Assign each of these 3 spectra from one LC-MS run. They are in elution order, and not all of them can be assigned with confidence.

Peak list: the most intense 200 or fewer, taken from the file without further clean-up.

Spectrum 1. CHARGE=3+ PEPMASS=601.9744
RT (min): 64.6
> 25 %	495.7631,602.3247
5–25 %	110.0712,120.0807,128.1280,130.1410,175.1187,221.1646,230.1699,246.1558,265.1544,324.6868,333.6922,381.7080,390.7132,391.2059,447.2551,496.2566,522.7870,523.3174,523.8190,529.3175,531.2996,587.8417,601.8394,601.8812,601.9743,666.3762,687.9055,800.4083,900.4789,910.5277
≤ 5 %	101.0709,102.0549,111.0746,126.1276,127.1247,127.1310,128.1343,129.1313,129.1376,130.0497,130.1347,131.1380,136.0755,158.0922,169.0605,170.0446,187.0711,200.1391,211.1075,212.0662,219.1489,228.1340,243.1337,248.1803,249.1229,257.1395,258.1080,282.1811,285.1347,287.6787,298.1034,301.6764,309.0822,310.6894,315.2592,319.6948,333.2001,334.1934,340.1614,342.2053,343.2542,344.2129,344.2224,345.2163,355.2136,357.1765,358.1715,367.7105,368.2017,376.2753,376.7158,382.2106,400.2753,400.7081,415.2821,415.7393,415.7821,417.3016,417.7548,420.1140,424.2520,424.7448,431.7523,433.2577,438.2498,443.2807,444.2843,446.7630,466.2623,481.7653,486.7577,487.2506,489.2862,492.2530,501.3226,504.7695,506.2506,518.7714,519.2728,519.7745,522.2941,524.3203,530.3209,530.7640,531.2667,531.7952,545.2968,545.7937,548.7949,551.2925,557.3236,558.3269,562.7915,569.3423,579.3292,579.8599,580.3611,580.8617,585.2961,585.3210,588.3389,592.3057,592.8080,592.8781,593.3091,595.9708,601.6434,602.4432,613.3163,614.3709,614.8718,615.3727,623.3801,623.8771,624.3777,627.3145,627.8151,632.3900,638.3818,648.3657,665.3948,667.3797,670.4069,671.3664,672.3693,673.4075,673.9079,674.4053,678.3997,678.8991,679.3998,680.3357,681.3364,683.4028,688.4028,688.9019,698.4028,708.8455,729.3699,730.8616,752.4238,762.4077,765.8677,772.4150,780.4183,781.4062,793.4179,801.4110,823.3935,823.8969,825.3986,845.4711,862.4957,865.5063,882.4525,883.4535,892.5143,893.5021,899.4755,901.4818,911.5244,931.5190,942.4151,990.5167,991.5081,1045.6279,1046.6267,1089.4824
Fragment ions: imm(E) at 102.0549 | imm(F) at 120.0807 | reporter ion at 126.1276 | reporter ion at 127.1247 | reporter ion at 127.1310 | reporter ion at 128.1280 | reporter ion at 128.1343 | reporter ion at 129.1313 | reporter ion at 129.1376 | reporter ion at 130.1347 | reporter ion at 130.1410 | reporter ion at 131.1380 | imm(Y) at 136.0755 | y1-17 at 158.0922 | y1 at 175.1187 | cleaved tag at 230.1699 | b3^2+ at 301.6764 | b5^2+ at 431.7523 | b6^2+ at 506.2506 | y4 at 551.2925 | b7^2+ at 562.7915 | b3-17 at 585.3210 | precursor-18^3+ at 595.9708 | precursor^3+ at 601.9743 | b8^2+ at 627.3145 | b8^2+ 13C at 627.8151 | y5 at 680.3357 | y5 13C at 681.3364 | b4-17 at 698.4028 | b9^2+ at 708.8455 | b10^2+ at 765.8677 | y6 at 793.4179 | b5-17 at 845.4711 | b5 at 862.4957 | y7 at 942.4151 | y8 at 1089.4824
Likeliest peptide: (tmt)-RESIFC(mmts)IQ(deam)YNVR (confidence 0.80)

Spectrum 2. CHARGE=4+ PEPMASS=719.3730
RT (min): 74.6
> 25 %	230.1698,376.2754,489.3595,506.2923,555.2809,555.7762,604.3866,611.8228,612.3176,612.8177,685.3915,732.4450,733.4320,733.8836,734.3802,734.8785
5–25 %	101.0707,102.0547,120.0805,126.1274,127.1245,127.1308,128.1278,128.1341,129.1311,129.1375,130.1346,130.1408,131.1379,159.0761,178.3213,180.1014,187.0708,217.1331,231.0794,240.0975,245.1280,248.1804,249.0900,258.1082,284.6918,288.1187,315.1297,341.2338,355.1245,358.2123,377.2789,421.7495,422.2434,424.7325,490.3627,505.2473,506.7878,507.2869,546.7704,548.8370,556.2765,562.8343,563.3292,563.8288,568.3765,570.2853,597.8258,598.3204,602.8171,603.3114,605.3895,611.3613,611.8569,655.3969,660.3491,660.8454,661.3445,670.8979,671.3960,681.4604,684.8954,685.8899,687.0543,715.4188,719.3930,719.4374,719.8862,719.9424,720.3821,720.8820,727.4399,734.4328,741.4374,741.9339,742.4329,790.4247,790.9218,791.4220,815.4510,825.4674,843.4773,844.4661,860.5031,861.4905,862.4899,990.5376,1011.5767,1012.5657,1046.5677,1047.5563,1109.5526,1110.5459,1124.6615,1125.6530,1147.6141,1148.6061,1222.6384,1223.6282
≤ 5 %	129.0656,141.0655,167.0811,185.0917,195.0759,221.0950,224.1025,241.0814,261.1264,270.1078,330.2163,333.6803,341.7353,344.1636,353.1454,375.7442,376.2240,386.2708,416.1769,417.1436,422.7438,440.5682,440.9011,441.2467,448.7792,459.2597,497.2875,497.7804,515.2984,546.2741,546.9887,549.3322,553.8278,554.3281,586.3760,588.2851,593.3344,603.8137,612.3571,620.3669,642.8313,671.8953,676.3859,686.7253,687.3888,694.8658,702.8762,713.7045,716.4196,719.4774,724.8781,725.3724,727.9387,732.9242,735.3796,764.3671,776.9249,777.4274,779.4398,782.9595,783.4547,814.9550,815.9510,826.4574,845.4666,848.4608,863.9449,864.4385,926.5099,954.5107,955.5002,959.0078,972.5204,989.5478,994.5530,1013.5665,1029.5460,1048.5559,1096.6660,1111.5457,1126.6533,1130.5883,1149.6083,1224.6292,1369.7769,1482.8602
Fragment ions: imm(Q) at 101.0707 | imm(E) at 102.0547 | imm(F) at 120.0805 | reporter ion at 126.1274 | reporter ion at 127.1245 | reporter ion at 127.1308 | reporter ion at 128.1278 | reporter ion at 128.1341 | reporter ion at 129.1311 | reporter ion at 129.1375 | reporter ion at 130.1346 | reporter ion at 130.1408 | reporter ion at 131.1379 | int(TG-18) at 141.0655 | int(TG) at 159.0761 | int(GE) at 187.0708 | int(PF-28) at 217.1331 | int(M(ox)T-28) at 221.0950 | cleaved tag at 230.1698 | int(M(ox)T-18) at 231.0794 | int(EQ-18) at 240.0975 | int(PF) at 245.1280 | int(M(ox)T) at 249.0900 | int(EQ) at 258.1082 | int(LM(ox)) at 261.1264 | int(TGE-18) at 270.1078 | b3-98^2+ at 284.6918 | int(TGE) at 288.1187 | int(GEQ) at 315.1297 | b3^2+ at 333.6803 | b4-98^2+ at 341.2338 | b4-98^2+ 13C at 341.7353 | y4-17^2+ at 358.2123 | y1 at 376.2754 | y1 13C at 377.2789 | b1 at 386.2708 | int(TGEQ) at 416.1769 | y5-18^2+ at 421.7495 | y5-17^2+ at 422.2434 | y5-17^2+ 13C at 422.7438 | b5-18^2+ at 424.7325 | b6-98^2+ at 448.7792 | y2 at 489.3595 | y2 13C at 490.3627 | int(PFLM(ox)) at 505.2473 | b7-98^2+ at 506.2923 | b7-18^2+ at 546.2741 | b7-17^2+ at 546.7704 | b7^2+ at 555.2809 | b8-98^2+ at 562.8343 | b3-98 at 568.3765 | y3-18 at 586.3760 | b8-18^2+ at 602.8171 | b8-17^2+ at 603.3114 | b8-17^2+ 13C at 603.8137 | y3 at 604.3866 | y3 13C at 605.3895 | b9-98^2+ at 611.3613 | b8^2+ at 611.8228 | b9^2+ at 660.3491 | b9^2+ 13C at 660.8454 | b9^2+ 13C2 at 661.3445 | b4-98 at 681.4604 | b10-98^2+ at 684.8954 | b10-98^2+ 13C at 685.3915 | b10-98^2+ 13C2 at 685.8899 | y4-17 at 715.4188 | y4-17 13C at 716.4196 | b10-18^2+ at 724.8781 | b10-17^2+ at 725.3724 | y4 at 732.4450 | b10^2+ at 733.8836 | b10^2+ 13C at 734.3802 | b10^2+ 13C2 at 734.8785 | b10^2+ 13C3 at 735.3796 | b11-98^2+ at 741.4374 | b11-98^2+ 13C at 741.9339 | b11-98^2+ 13C2 at 742.4329 | b4 at 779.4398 | b11^2+ at 790.4247 | b11^2+ 13C at 790.9218 | b11^2+ 13C2 at 791.4220 | b12-98^2+ at 814.9550 | b12-98^2+ 13C at 815.4510 | b12-98^2+ 13C2 at 815.9510 | y5-17 at 843.4773 | b5-18 at 848.4608 | y5 at 860.5031 | b12^2+ at 863.9449 | y6-17 at 972.5204 | y6 at 989.5478 | b7-98 at 1011.5767 | y7-17 at 1029.5460 | y7 at 1046.5677 | b7 at 1109.5526 | b8-98 at 1124.6615 | y8-17 at 1130.5883 | y8 at 1147.6141 | b8 at 1222.6384
Likeliest peptide: (tmt)-RLS(ph)LSQDLPFLM(ox)TGEQQDLK(tmt) at M+1 (confidence 0.98)

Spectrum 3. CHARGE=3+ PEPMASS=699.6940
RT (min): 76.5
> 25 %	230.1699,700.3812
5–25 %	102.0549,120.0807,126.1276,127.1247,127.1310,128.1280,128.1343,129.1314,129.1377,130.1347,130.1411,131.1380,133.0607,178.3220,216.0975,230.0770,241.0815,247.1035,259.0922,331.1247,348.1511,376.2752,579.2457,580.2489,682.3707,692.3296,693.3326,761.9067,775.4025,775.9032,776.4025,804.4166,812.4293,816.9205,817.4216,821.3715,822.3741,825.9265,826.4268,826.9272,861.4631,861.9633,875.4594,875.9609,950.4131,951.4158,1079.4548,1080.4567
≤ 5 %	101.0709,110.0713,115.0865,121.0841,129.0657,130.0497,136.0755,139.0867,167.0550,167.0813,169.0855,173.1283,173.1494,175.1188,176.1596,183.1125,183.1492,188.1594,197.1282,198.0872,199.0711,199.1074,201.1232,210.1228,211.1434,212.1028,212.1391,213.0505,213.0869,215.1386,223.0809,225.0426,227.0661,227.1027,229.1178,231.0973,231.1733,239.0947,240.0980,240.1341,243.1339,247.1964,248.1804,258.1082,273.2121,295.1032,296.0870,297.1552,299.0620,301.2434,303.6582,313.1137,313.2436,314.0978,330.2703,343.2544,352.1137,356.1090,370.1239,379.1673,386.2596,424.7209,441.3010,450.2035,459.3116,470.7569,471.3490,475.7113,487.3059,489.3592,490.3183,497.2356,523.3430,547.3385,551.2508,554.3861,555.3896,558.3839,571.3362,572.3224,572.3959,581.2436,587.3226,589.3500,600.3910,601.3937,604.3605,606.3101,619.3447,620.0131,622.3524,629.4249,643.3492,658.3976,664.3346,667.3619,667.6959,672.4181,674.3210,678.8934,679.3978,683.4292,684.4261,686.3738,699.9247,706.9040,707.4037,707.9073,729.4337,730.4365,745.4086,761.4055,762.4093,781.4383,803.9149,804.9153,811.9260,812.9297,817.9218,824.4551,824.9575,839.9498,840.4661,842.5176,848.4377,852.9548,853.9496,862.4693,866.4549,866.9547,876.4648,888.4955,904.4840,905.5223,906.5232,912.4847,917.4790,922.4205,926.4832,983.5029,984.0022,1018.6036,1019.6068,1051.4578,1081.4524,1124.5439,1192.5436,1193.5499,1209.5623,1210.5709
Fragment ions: imm(E) at 102.0549 | reporter ion at 126.1276 | reporter ion at 127.1247 | reporter ion at 127.1310 | reporter ion at 128.1280 | reporter ion at 128.1343 | reporter ion at 129.1314 | reporter ion at 129.1377 | reporter ion at 130.1347 | reporter ion at 130.1411 | reporter ion at 131.1380 | y1 at 133.0607 | y2-17 at 230.0770 | cleaved tag at 230.1699 | cleaved tag 13C at 231.1733 | y2 at 247.1035 | y3-17 at 331.1247 | y3 at 348.1511 | b1 at 379.1673 | b2 at 450.2035 | a3 at 551.2508 | int(LK(tmt)T-18) at 554.3861 | int(LK(tmt)T-18) 13C at 555.3896 | int(K(tmt)TV) at 558.3839 | int(LK(tmt)T) at 572.3959 | b3 at 579.2457 | b3 13C at 580.2489 | int(ELK(tmt)) at 600.3910 | int(ELK(tmt)) 13C at 601.3937 | a4 at 664.3346 | b4-18 at 674.3210 | b4 at 692.3296 | b4 13C at 693.3326 | int(EELK(tmt)) at 729.4337 | int(EELK(tmt)) 13C at 730.4365 | b9^2+ at 775.4025 | b9^2+ 13C at 775.9032 | b9^2+ 13C2 at 776.4025 | b10-18^2+ at 816.9205 | b10-18^2+ 13C at 817.4216 | b10-18^2+ 13C2 at 817.9218 | b5 at 821.3715 | b5 13C at 822.3741 | b10^2+ at 825.9265 | b10^2+ 13C at 826.4268 | b10^2+ 13C2 at 826.9272 | b11-18^2+ at 866.4549 | b11-17^2+ at 866.9547 | b11^2+ at 875.4594 | b11^2+ 13C at 875.9609 | b11^2+ 13C2 at 876.4648 | y6-17 at 888.4955 | y6 at 905.5223 | y6 13C at 906.5232 | b12-17^2+ at 917.4790 | a6 at 922.4205 | b6 at 950.4131 | b6 13C at 951.4158 | y7 at 1018.6036 | y7 13C at 1019.6068 | a7 at 1051.4578 | b7 at 1079.4548 | b7 13C at 1080.4567 | b7 13C2 at 1081.4524 | b8 at 1192.5436 | b8 13C at 1193.5499
Likeliest peptide: (tmt)-C(mmts)AELEEELK(tmt)TVTNN (confidence 0.99)

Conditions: Species sampled: Mus musculus. Sample conditions: strain: C57BL/6J; material: quadriceps muscle; extract: TiO2 phosphopeptide enrichment (acetyl-lysine flow-through); sex: female; mixed groups: young, aged, aged + Corylin, pooled reference. Protein digestion was performed with trypsin. Acquisition was done on Orbitrap Fusion Lumos.